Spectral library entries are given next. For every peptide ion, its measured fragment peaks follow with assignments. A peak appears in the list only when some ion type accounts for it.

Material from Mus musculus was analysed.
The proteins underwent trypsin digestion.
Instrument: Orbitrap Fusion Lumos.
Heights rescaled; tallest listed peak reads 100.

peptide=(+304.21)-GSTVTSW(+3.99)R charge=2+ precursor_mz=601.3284
112.087 8 immonium R-NH3
158.092 18 y1-NH3
175.119 100 y1
305.214 19 intact tag
348.166 26 y2-NH3
362.235 17 b1
365.192 11 y2
379.160 6 int TSW(+3.99)
435.199 14 y3-NH3
449.266 8 b2
452.225 12 y3
522.320 7 a3
532.303 10 b3-H2O
536.245 13 y4-NH3
550.315 46 b3
553.272 11 y4
621.388 17 a4
631.373 9 b4-H2O
649.384 48 b4
652.342 11 y5
732.421 6 b5-H2O
750.432 29 b5
753.386 8 y6
819.449 6 b6-H2O
837.466 10 b6
840.419 9 y7
Certainty: 0.90

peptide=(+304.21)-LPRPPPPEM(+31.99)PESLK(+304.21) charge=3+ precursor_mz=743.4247
227.102 12 int PE
336.229 11 b3++
376.242 31 b4-NH3++
390.303 34 a1
418.298 100 b1
433.277 10 b5++
439.269 15 y5++
451.319 79 y1
564.403 25 y2
651.435 47 y3
654.425 42 b3-NH3
671.452 38 b3
730.884 19 y10++
780.476 9 y4
877.531 42 y5
880.969 10 b13-NH3++
1040.558 15 y6
1188.703 64 b8
1266.653 22 y8
1351.733 60 b9
1363.708 42 y9
1549.831 21 a11
1557.809 40 y11
1577.830 47 b11
1664.858 23 b12
1777.937 25 b13
1810.963 49 y13
Certainty: 0.90

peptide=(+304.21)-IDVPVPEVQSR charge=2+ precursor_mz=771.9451
158.092 3 y1-NH3
175.118 16 y1
199.107 4 int PE-CO
227.102 17 int PE
305.214 19 intact tag
326.170 6 int VPE
373.182 4 y3-NH3
390.302 11 a1
418.298 26 b1
454.230 6 int PEVQ
489.277 27 y4
533.325 61 b2
604.398 9 a3
632.393 33 b3
698.346 11 y6-NH3
715.372 20 y6
729.442 4 b4
800.517 4 a5
814.437 4 y7
828.513 21 b5
894.468 7 y8-NH3
911.492 59 y8
1010.561 100 y9
1054.605 5 b7
1125.587 27 y10
Certainty: 0.99